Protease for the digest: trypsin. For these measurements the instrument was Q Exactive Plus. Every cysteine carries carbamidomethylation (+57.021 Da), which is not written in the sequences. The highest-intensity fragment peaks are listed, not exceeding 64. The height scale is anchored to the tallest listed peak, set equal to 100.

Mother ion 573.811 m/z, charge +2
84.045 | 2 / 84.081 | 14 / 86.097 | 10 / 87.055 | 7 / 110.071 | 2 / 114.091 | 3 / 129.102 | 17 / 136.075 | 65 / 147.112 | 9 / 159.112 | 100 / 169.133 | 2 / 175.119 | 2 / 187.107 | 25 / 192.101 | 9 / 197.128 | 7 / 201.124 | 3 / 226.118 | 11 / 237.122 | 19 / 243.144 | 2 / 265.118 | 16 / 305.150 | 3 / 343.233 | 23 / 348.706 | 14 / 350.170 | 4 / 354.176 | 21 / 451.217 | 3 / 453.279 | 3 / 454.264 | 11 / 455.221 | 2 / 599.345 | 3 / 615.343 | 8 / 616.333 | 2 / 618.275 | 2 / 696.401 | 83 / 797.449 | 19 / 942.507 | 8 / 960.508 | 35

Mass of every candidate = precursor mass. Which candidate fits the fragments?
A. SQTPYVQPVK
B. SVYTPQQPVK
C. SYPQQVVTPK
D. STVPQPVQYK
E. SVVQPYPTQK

B, that is, SVYTPQQPVK.

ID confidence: 99%
Fragment assignments: 147.112 = y(1), 343.233 = y(3), 599.345 = y(5), 696.401 = y(6), 348.706 = y(6)^2, 797.449 = y(7), 960.508 = y(8), 187.107 = b(2), 350.170 = b(3), 451.217 = b(4), 129.102 = y(1)-H2O, 453.279 = y(4)-H2O, 454.264 = y(4)-NH3, 942.507 = y(8)-H2O, 159.112 = a(2), 169.133 = internal PV-CO, 197.128 = internal PV, 226.118 = internal PQ, 237.122 = internal YT-CO, 265.118 = internal YT, 354.176 = internal PQQ, 455.221 = internal TPQQ, 84.045 = Imm-Q-NH3, 84.081 = Imm-K-NH3, 136.075 = Imm-Y